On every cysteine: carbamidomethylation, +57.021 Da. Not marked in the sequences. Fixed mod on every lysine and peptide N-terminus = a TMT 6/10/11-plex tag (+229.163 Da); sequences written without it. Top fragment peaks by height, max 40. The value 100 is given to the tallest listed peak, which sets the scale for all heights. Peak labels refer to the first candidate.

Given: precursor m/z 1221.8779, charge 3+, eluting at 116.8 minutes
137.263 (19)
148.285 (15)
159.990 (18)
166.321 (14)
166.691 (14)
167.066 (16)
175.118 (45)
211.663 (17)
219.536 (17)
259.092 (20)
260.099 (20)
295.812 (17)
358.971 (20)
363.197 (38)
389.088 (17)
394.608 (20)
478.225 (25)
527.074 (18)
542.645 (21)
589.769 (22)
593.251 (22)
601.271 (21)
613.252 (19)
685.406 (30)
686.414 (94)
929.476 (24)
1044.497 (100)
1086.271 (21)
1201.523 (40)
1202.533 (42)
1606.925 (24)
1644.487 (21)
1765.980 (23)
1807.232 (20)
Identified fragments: 175.118 (y1 +R); 363.197 (y3 +TS); 478.225 (y4 +D); 593.251 (y5 +D); 1201.523 (y11); 601.271 (y11++); 685.406 (b5); 929.476 (b7 +ED); 1044.497 (b8 +D); 1202.533 (y11 M+1)
Candidates:
1) GLGIDEDDPTADDTSAAVTEEMPPLEGDDDTSR	probable
Mods: only the fixed ones
Calculated mass: 3662.6104 Da
Intensity explained: 42%
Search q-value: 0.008
Source protein: Heat shock protein HSP 90-alpha (HSP90AA1, P07900)
Protein positions: 695-727
Measured neutral mass: 3662.612 Da
Specificity: one end was not made by the enzyme
Order not shown by the fragments: G1-D5, E6-D7, P9-M22, P23-D28, T31-S32

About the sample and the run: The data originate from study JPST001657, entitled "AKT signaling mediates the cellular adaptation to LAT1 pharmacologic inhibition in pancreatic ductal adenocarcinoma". Derived from Homo sapiens. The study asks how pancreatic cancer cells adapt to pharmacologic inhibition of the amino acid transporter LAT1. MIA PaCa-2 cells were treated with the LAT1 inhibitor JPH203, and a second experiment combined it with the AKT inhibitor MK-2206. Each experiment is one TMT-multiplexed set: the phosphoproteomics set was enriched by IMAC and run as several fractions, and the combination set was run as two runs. Sample conditions: strain: MIA PaCa-2; material: cells. Proteins were proteolysed with trypsin. MS/MS acquired on Q Exactive.